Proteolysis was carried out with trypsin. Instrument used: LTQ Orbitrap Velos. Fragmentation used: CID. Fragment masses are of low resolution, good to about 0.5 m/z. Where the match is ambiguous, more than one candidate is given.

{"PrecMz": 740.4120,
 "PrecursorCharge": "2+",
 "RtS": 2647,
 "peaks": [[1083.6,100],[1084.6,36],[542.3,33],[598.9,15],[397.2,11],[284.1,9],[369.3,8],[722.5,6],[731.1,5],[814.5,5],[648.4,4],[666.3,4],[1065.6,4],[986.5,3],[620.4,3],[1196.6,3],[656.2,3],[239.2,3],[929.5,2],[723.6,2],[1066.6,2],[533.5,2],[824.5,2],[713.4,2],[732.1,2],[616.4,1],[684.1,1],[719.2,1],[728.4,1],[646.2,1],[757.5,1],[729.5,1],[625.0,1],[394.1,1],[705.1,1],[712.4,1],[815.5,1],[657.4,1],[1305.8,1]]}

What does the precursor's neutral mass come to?
1478.809 Da, the result of (m/z minus 1.00728) times 2.

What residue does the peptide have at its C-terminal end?
R, that is, arginine.

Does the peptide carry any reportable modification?
No, none.

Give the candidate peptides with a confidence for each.
IAVIPGDGTGPEVVR, high

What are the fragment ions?
  284.1 b3
  369.3 a4
  397.2 b4
  542.3 y11^2+
  598.9 y12^2+
  656.2 y6
  666.3 b7
  814.5 y8
  815.5 y8 isotope
  824.5 b9
  929.5 y9
  986.5 y10
  1065.6 y11-18
  1083.6 y11
  1084.6 y11 isotope
  1196.6 y12

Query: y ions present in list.
y6, y8, y9, y10, y11 and y12.

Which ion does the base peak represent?
Identity of m/z 1083.6: y11 - the last 11 residues (PGDGTGPEVVR), charge 1+.